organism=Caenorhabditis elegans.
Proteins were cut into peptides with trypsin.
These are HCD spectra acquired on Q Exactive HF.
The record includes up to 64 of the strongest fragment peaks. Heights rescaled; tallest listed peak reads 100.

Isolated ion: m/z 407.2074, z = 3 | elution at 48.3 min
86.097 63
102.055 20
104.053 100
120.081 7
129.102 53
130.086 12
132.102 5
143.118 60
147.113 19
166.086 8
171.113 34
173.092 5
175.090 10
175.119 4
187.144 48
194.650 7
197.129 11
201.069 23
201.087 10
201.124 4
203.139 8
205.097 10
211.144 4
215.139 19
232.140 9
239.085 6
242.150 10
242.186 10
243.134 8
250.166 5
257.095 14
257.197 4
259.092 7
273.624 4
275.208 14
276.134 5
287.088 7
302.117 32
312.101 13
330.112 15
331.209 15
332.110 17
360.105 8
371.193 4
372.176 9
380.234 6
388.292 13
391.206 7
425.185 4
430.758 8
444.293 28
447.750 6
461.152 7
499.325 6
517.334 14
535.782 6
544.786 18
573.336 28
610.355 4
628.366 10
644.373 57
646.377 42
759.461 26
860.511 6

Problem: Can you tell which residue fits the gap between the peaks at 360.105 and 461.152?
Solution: Peak-to-peak difference 101.047; matches threonine (T), residue mass 101.048.

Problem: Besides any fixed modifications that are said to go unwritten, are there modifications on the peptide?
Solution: Yes, the peptide is modified: N-ethylmaleimide on C2.

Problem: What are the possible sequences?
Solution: MC(+125.05)TIEELKK [0.99]

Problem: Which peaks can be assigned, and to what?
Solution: 147.113 (y1), 275.208 (y2), 388.292 (y3), 194.650 (y3++), 517.334 (y4), 646.377 (y5), 759.461 (y6), 380.234 (y6++), 860.511 (y7), 430.758 (y7++), 544.786 (y8++), 360.105 (b2), 461.152 (b3), 129.102 (y1-H2O), 130.086 (y1-NH3), 257.197 (y2-H2O), 499.325 (y4-H2O), 250.166 (y4-H2O++), 628.366 (y5-H2O), 535.782 (y8-H2O++), 332.110 (a2), 372.176 (IEE internal), 86.097 (L/I immonium), 102.055 (E immonium), 104.053 (M immonium)

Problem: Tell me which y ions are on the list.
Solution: y1, y2, y3, y4, y5, y6, y7 and y8.

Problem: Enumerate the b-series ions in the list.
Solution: b2 and b3.